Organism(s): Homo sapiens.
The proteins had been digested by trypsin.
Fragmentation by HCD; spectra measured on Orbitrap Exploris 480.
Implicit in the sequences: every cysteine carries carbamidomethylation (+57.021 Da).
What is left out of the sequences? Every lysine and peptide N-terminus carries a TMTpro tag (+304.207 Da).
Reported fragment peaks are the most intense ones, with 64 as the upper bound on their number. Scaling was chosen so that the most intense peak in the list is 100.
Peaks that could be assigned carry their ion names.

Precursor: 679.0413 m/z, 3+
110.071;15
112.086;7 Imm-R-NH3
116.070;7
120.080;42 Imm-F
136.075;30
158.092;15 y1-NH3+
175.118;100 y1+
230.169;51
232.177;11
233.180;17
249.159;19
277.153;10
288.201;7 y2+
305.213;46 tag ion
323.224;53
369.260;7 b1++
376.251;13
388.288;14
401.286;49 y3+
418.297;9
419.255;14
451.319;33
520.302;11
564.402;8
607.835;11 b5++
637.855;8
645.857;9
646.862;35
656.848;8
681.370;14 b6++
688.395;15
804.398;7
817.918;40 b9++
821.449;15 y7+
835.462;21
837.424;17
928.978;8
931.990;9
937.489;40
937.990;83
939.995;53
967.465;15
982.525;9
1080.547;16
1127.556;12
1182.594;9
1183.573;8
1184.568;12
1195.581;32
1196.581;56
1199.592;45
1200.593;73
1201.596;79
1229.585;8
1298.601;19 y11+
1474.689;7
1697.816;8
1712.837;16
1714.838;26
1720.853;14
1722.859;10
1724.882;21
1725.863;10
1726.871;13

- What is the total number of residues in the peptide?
  12 residues.

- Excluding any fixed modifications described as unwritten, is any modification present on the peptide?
  Modifications to report: none.

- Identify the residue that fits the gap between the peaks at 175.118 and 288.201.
  It works out to 113.083, which fits leucine or isoleucine (L/I) (residue mass 113.084).

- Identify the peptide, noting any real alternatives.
  KTSCEFTGDILR
ID confidence: 0.99
Lower-ranked matches: n/a

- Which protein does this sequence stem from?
  V-type proton ATPase subunit B, brain isoform (ATP6V1B2, P21281), residues 109 to 120.

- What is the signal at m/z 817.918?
  Peak at m/z 817.918, assigned b9++: the first 9 residues (KTSCEFTGD), charge 2+.

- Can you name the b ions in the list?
  b1, b5, b6 and b9.

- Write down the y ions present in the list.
  y1, y2, y3, y7 and y11.